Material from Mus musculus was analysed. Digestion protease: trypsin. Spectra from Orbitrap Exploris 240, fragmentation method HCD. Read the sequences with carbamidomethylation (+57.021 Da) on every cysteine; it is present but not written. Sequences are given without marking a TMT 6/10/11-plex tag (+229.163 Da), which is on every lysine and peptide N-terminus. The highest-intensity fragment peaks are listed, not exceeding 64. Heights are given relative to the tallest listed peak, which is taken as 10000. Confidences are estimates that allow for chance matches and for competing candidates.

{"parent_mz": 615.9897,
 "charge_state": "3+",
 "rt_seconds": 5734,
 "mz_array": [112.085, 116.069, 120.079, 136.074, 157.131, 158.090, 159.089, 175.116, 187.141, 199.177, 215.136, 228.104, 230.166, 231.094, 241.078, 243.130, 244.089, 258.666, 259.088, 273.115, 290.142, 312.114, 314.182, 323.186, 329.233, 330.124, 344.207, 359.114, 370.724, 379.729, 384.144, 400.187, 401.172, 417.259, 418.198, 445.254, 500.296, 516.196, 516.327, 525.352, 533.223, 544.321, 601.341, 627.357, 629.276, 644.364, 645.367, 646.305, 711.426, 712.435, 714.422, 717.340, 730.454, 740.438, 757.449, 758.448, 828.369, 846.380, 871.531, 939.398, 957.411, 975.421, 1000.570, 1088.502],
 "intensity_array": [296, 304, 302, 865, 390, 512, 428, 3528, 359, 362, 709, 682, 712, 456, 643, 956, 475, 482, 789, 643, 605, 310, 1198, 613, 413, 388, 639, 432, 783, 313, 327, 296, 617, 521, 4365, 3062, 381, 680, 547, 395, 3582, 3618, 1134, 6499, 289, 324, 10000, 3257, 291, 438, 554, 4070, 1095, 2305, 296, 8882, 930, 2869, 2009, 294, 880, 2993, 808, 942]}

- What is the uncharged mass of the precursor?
  Neutral mass: 1844.947 Da; formula: (m/z − 1.00728) × 3.

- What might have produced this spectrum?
    NTVTLLEEALDQDR | high

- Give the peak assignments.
  - b4, 645.367
- b5, 758.448
- b4-H2O, 627.357
- y3, 418.198
- y6, 717.340
- b3, 544.321
- y4, 533.223
- y1, 175.116
- y5, 646.305
- b2, 445.254
- y8, 975.421
- y7, 846.380
- b5-H2O, 740.438
- b6, 871.531
- a5, 730.454
- LE internal, 243.130
- y9, 1088.502
- y7-H2O, 828.369
- y8-H2O, 957.411
- b7, 1000.570
- EE internal, 259.088
- cleaved tag, 230.166
- TL internal, 215.136
- y4-NH3, 516.196
- EE-H2O internal, 241.078
- y2-NH3, 273.115
- b1, 344.207
- y3-NH3, 401.172
- y2, 290.142
- a3, 516.327
- a2, 417.259
- y1-NH3, 158.090
- DQ internal, 244.089
- EE-CO internal, 231.094
- DQD internal, 359.114
- EEA internal, 330.124
- TL-CO internal, 187.141
- EEA-H2O internal, 312.114
- y3-H2O, 400.187
- imm(R-NH3), 112.085
- y5-NH3, 629.276

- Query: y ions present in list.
  y1, y2, y3, y4, y5, y6, y7, y8 and y9.

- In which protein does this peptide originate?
  Arf-GAP with SH3 domain, ANK repeat and PH domain-containing protein 1 (Asap1, Q9QWY8), residues 55 to 68.

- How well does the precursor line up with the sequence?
  m/z (calc) = 615.9967; error = -11.4 ppm.